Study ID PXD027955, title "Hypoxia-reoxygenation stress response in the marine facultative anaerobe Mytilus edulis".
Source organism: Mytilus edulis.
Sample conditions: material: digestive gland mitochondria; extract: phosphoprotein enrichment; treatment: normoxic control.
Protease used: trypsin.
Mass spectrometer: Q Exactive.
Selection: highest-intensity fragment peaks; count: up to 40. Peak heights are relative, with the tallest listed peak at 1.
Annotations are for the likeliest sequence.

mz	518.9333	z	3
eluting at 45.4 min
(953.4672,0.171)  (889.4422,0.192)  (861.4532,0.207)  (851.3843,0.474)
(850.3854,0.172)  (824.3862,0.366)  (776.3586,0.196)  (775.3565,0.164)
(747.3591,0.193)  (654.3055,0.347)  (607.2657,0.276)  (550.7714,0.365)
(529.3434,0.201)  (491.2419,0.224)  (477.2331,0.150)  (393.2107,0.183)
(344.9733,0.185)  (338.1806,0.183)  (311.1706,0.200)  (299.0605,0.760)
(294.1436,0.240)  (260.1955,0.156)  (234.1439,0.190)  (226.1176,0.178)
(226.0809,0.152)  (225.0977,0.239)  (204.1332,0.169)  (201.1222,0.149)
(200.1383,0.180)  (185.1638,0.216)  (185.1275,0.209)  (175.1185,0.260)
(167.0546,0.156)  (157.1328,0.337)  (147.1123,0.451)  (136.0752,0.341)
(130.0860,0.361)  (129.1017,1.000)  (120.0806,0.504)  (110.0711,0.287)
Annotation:
y1 +K 147.11
y2 +S 234.14
y4 +EQ 491.24
y5 +Y 654.31
y8 +GNK 953.47
y8 2+ 477.23
y9 2+ +F 550.77
y1-H2O 129.10
y1-NH3 130.09
b2-H2O 225.10
b2-NH3 226.08
b3-H2O 338.18
imm(F) 120.08
imm(Y) 136.08
Proposed peptide: QNIVFGNKYEQSK, 0.99
Mods: none; Elemental formula: C69H107N19O22; Calculated monoisotopic mass: 1553.7838 Da; Intensity explained: 43%; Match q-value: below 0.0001; Order taken from the database: Q1-V4, G6-K8, E10-Q11